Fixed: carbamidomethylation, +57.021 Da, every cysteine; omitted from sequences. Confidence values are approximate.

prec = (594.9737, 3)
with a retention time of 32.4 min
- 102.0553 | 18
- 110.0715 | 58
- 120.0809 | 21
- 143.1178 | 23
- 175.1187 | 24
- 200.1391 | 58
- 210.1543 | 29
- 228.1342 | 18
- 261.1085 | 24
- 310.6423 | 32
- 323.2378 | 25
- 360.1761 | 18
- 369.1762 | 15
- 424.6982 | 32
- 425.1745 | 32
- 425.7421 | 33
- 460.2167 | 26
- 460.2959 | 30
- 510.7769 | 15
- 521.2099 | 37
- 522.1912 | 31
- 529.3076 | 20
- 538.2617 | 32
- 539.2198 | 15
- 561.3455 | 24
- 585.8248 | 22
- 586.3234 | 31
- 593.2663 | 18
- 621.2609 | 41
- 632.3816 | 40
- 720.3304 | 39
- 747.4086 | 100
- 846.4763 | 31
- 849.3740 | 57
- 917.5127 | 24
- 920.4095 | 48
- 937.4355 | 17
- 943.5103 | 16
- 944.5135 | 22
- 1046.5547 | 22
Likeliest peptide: QDGTHVVEAVDATHIGK(+6)
Match confidence: 99%
Monoisotopic mass: 1781.9004 Da | Bond coverage: 10 of 16 | From protein: Coagulation factor XIII A chain (F13a1, Q8BH61) | Protein positions: 447-463 | Protein's organism: Mus musculus | Measured neutral mass: 1781.899 Da | Order taken from the database: Q1-H5, G16-K17
Labelled peaks:
210.15  y2
323.24  y3
460.30  y4
561.35  y5
632.38  y6
747.41  y7
846.48  y8
917.51  y9
1046.55  y10
539.22  b5
937.44  b9
521.21  b5-H2O
522.19  b5-NH3
261.11  b5-H2O^2
621.26  b6-NH3
310.64  b6-H2O^2
720.33  b7-NH3
360.18  b7-H2O^2
849.37  b8-NH3
424.70  b8-H2O^2
920.41  b9-NH3
460.22  b9-H2O^2
425.17  int DATH
102.06  immonium E
110.07  immonium H

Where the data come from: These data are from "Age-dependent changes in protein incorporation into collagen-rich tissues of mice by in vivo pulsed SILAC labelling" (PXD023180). Sample origin: Mus musculus. Proteolysis: trypsin. MS2 fragmentation method: HCD.